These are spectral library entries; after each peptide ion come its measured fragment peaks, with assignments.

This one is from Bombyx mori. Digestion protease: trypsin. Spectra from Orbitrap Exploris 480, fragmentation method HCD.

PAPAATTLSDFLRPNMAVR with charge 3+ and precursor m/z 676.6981
(159.092 19)
(169.098 100) b2
(169.135 12)
(175.120 67) y1
(185.166 11)
(196.146 28)
(197.130 36)
(201.125 13) internal LS
(207.114 39)
(214.156 48)
(235.109 22)
(240.136 36) internal APA
(242.151 12)
(364.153 16)
(424.222 11)
(507.270 23)
(519.253 13)
(552.315 31) y9++
(570.275 15)
(620.672 13) y17+++
(653.346 21) y11++
(654.340 38)
(659.366 17)
(667.840 35)
(683.358 20)
(687.366 15) y6
(709.887 17) y12++
(760.412 34) y13++
(763.341 18)
(781.351 15)
(782.435 23)
(801.405 22)
(810.936 52) y14++
(846.455 90) y15++
(876.427 13)
(881.975 85) y16++
(930.501 79) y17++
(966.023 16) y18++
(1111.539 87)
(1118.557 17)
Reliability: 99%

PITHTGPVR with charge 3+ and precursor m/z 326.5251
(110.072 100) H immonium
(120.082 39)
(129.103 31)
(130.087 20)
(136.077 56)
(147.114 25)
(158.093 9) y1-NH3
(167.094 11)
(169.135 9)
(174.993 18)
(175.120 47) y1
(183.151 34) a2
(185.166 8)
(186.125 34) y3++
(187.145 10)
(195.089 10)
(195.115 8)
(211.135 20)
(214.120 8)
(221.104 10) internal TH-H2O
(225.130 13) b4++
(233.105 16)
(234.147 8)
(239.115 35) internal TH
(268.168 11)
(308.174 8)
(310.179 9)
(324.685 40) y6-H2O++
(333.690 20) y6++
(371.244 26) y3
(375.209 21) y7-H2O++
(384.215 12) y7++
(401.289 9)
(428.264 65) y4
(511.300 12) y5-H2O
(514.375 10)
(529.313 61) y5
(539.299 10)
(648.366 9) y6-H2O
(666.374 15) y6
Reliability: 99%